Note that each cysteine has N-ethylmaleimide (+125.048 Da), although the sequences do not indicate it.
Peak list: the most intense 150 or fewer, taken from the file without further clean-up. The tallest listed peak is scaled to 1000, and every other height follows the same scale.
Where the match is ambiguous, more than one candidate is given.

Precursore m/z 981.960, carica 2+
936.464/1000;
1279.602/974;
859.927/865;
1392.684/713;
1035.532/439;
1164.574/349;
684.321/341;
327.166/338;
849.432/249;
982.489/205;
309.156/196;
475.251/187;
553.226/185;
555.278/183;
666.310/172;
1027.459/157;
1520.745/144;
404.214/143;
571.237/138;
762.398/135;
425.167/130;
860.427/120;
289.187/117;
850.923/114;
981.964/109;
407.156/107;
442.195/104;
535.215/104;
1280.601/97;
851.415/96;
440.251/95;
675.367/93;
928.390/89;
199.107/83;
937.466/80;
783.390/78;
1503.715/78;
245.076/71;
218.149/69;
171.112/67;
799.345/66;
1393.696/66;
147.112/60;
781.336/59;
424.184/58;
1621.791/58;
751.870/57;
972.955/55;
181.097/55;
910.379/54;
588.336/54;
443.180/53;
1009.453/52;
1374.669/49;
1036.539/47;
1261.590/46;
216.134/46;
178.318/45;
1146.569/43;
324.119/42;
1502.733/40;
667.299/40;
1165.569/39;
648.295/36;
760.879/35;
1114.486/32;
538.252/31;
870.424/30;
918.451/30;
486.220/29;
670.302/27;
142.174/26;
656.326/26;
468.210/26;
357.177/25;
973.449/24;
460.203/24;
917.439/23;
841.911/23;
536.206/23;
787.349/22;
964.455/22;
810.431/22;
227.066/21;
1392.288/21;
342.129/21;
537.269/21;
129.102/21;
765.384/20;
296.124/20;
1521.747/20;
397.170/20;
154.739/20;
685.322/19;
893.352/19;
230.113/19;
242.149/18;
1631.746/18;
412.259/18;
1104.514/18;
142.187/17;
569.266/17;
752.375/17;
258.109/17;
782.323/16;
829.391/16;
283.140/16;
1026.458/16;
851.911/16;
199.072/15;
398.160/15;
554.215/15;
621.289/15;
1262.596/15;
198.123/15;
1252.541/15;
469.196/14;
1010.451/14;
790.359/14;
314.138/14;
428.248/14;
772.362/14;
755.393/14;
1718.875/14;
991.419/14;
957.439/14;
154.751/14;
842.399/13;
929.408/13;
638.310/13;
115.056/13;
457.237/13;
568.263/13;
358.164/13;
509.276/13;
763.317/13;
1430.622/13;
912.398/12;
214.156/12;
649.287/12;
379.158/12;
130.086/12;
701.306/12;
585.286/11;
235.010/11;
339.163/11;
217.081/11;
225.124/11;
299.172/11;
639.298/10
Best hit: EDPTQLDEVSSSSIADAAK, 0.99
Modified residues: none; Elemental formula: C80H131N21O36; Matched intensity: 85%; Cleavages seen: 18 of 18; Neutral mass: 1961.905 Da
Fragment ions:
936.464,y_10
1279.602,y_13
859.927,y_17^2+
1392.684,y_14
1035.532,y_11
1164.574,y_12
684.321,b_6
327.166,int PTQ
849.432,y_9
309.156,int PTQ-H2O
475.251,y_5
553.226,b_5-H2O
555.278,int PTQLD
666.310,b_6-H2O
1027.459,b_9
1520.745,y_15
404.214,y_4
571.237,b_5
762.398,y_8
425.167,b_4-H2O
860.427,y_17^2+ 13C
289.187,y_3
850.923,y_17-H2O^2+
981.964,precursor^2+
442.195,int DPTQ
1280.601,y_13 13C
440.251,int PTQL
675.367,y_7
928.390,b_8
199.107,int PT
937.466,y_10 13C
1503.715,y_15-NH3
245.076,b_2
218.149,y_2
171.112,int PT-CO
799.345,b_7
1393.696,y_14 13C
147.112,y_1
781.336,b_7-H2O
1621.791,y_16
751.870,y_15-H2O^2+
972.955,precursor-H2O^2+
181.097,int PT-H2O
910.379,b_8-H2O
588.336,y_6
443.180,b_4
1009.453,b_9-H2O
1374.669,y_14-H2O
1036.539,y_11 13C
1261.590,y_13-H2O
1146.569,y_12-H2O
324.119,b_3-H2O
1502.733,y_15-H2O
667.299,b_6-NH3
1165.569,y_12 13C
760.879,y_15^2+
1114.486,b_10
918.451,y_10-H2O
486.220,int QLDE
656.326,a_6
357.177,int QLD
973.449,precursor-H2O^2+ 13C
917.439,y_18^2+
227.066,b_2-H2O
342.129,b_3
129.102,y_1-H2O
1521.747,y_15 13C
685.322,b_6 13C
230.113,int TQ
242.149,int QL
752.375,y_15-H2O^2+ 13C
258.109,int ADA
782.323,b_7-NH3
554.215,b_5-NH3
1262.596,y_13-H2O 13C
1010.451,b_9-H2O 13C
314.138,a_3
457.237,y_5-H2O
358.164,int LDE
214.156,int QL-CO
130.086,y_1-NH3
217.081,a_2

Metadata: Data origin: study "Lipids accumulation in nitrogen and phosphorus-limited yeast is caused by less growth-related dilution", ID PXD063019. Organisms in this study: Yarrowia lipolytica and Rhodotorula toruloides. Recorded for this sample: strain: IFO0880; material: cells; method: label-free data-dependent acquisition, Orbitrap Fusion Lumos. The peptides come from proteins digested with trypsin. Fragmentation was done with HCD.